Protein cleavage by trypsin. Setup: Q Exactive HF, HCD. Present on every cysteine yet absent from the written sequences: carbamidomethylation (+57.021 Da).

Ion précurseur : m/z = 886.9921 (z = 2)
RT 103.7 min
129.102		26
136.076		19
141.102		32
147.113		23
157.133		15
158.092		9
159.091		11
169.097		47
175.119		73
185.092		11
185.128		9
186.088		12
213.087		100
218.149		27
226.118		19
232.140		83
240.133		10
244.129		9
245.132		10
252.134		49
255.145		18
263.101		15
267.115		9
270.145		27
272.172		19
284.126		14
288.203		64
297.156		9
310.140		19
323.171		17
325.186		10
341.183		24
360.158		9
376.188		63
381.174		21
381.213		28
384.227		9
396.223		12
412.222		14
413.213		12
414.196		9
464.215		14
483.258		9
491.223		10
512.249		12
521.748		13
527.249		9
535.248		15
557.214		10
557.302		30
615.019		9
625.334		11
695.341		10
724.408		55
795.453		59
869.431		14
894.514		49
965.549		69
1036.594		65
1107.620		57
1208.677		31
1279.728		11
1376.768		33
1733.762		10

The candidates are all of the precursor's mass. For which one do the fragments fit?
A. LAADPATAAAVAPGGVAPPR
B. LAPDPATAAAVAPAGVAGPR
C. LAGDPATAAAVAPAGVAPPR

B, peptide LAPDPATAAAVAPAGVAGPR. Match counts for b and y ions: 3 for A, 12 for B and 3 for C.

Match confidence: 99%
Marked peaks: 175.119 y1, 272.172 y2, 724.408 y8, 795.453 y9, 894.514 y10, 965.549 y11, 1036.594 y12, 1107.620 y13, 1208.677 y14, 1279.728 y15, 1376.768 y16, 185.128 b2, 158.092 y1-NH3, 255.145 y2-NH3, 157.133 a2, 226.118 int(PAG), 240.133 int(APA), 244.129 int(ATA), 252.134 int(PAT-H2O), 270.145 int(PAT), 284.126 int(APD), 297.156 int(APAG), 310.140 int(PDP), 325.186 int(PAGV), 341.183 int(PATA), 381.174 int(APDP), 396.223 int(PAGVA), 412.222 int(PATAA), 483.258 int(PATAAA)